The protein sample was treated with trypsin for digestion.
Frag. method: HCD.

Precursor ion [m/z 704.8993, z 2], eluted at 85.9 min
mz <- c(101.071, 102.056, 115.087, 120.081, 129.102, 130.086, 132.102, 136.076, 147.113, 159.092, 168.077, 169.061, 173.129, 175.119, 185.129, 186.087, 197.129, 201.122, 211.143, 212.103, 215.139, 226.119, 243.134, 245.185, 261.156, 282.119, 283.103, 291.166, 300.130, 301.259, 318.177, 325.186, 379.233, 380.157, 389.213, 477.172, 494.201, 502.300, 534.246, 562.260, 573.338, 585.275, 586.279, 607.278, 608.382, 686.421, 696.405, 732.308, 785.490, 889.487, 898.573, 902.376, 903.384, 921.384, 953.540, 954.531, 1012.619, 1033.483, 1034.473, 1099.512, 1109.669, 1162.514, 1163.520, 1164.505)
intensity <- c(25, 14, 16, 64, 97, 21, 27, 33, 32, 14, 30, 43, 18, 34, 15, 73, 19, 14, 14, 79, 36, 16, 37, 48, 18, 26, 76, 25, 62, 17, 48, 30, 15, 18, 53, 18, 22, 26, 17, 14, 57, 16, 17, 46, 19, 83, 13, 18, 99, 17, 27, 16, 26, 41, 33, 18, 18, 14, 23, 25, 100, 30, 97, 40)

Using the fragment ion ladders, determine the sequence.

Precursor m/z 704.8993, charge 2+, neutral mass 1407.784 Da.

y series from the C-terminal end, starting value H2O + H+ (19.018):
y1 147.113: +128.095 = K
y2 261.156: +114.043 = N
y3 318.177: +57.021 = G
y4 389.213: +71.036 = A
y5 502.300: +113.087 = L/I
y6 573.338: +71.038 = A
y7 686.421: +113.083 = L/I
y8 785.490: +99.069 = V
y9 898.573: +113.083 = L/I
y10 1012.619: +114.046 = N
y11 1109.669: +97.050 = P
Last y ion to MH+: 299.12 = a gap that this step does not resolve

b ladder (N-terminus first), start = proton (1.007):
b2 186.087: +185.080 = a gap that may be A + N, or G + Q (this step gives no order)
b3 300.130: +114.043 = N

Sequence with mass gaps: (185.080 Da)NPNLVLALAGNK. L = Leu or Ile.

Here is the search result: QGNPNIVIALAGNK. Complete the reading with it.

QG weighs 185.080, for the gap of 185.080.
Whole peptide: calculated 1407.783 Da, measured 1407.784.

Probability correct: 0.99
Fragment assignments: 147.11 y1+, 261.16 y2+, 318.18 y3+, 389.21 y4+, 502.30 y5+, 573.34 y6+, 686.42 y7+, 785.49 y8+, 898.57 y9+, 1012.62 y10+, 1109.67 y11+, 186.09 b2+, 300.13 b3+, 129.10 y1-H2O+, 130.09 y1-NH3+, 168.08 b2-H2O+, 169.06 b2-NH3+, 282.12 b3-H2O+, 283.10 b3-NH3+, 380.16 b4-NH3+, 494.20 b5-NH3+, 607.28 b6-NH3+, 889.49 b9-H2O+, 101.07 a1+, 185.13 int. IA, 212.10 int. NP, 325.19 int. PNI